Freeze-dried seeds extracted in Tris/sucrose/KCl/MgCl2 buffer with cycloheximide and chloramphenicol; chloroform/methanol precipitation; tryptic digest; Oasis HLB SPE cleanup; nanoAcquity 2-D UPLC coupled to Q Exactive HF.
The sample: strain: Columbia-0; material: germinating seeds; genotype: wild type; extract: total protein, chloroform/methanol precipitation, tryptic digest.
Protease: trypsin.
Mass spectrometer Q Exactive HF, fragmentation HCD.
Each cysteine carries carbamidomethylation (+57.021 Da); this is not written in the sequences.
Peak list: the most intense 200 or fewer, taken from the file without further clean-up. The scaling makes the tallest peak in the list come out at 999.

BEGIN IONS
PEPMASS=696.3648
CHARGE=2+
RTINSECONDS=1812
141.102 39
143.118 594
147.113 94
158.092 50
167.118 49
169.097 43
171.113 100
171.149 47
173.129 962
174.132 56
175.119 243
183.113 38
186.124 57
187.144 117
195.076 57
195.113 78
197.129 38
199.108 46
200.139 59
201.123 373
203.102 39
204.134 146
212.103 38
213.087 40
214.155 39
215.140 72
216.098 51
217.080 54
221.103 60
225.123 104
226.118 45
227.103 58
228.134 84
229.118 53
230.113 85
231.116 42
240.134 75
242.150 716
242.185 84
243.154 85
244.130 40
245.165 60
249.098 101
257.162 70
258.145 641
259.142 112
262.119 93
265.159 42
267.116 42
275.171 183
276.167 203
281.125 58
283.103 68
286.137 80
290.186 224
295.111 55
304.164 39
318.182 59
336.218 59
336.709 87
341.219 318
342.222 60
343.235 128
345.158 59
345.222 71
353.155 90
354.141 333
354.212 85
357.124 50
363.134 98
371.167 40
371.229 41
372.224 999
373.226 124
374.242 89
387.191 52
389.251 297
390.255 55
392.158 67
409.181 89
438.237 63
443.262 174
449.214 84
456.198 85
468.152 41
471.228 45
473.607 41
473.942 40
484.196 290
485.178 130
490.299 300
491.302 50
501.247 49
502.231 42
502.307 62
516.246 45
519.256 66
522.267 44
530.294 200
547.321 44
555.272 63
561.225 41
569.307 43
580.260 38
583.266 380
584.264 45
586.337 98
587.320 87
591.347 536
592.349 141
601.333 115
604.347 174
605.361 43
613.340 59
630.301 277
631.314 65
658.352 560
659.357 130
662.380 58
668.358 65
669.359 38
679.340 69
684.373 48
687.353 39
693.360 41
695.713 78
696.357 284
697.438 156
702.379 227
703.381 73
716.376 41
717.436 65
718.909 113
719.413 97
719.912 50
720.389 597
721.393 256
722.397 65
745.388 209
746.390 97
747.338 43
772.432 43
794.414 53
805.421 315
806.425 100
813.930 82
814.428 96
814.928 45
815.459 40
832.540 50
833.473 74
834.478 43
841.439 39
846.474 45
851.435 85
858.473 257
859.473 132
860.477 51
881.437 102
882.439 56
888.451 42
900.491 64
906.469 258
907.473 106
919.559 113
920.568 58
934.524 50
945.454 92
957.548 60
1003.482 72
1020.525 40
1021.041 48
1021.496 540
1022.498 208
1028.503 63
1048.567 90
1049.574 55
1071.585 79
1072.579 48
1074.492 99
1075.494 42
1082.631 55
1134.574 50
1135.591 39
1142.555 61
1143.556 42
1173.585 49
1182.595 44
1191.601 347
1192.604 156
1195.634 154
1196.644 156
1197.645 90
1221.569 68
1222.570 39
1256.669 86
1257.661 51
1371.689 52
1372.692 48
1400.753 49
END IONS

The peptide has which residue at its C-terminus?
That is lysine (K).

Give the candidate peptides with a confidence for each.
1. SIGIDTFGASAPAGK - 0.99

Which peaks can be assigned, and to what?
147.113,y1
173.129,a2
174.132,a2 isotope
183.113,b2-H2O
186.124,y2-H2O
201.123,b2
204.134,y2
212.103,int ASA-H2O
216.098,int GAS
226.118,int PAG
230.113,int ASA
240.134,b3-H2O
257.162,y3-H2O
258.145,b3
275.171,y3
286.137,int GID
343.235,a4
354.212,y4-H2O
371.229,b4
372.224,y4
373.226,y4 isotope
387.191,int GIDT
443.262,y5
530.294,y6
601.333,y7
658.352,y8
659.357,y8 isotope
687.353,p-H2O++
805.421,y9
806.425,y9 isotope
888.451,y10-H2O
906.469,y10
907.473,y10 isotope
1003.482,y11-H2O
1021.496,y11
1022.498,y11 isotope
1134.574,y12
1173.585,y13-H2O
1191.601,y13
1192.604,y13 isotope

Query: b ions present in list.
b2, b3 and b4.

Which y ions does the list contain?
y1, y2, y3, y4, y5, y6, y7, y8, y9, y10, y11, y12 and y13.

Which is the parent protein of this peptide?
Transketolase-2, chloroplastic (TKL-2, F4IW47), residues 707 to 721; it is shared, with other genes numbering 4.

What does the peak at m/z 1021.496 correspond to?
Assignment for m/z 1021.496: y11, i.e. the last 11 residues (DTFGASAPAGK), charge 1+.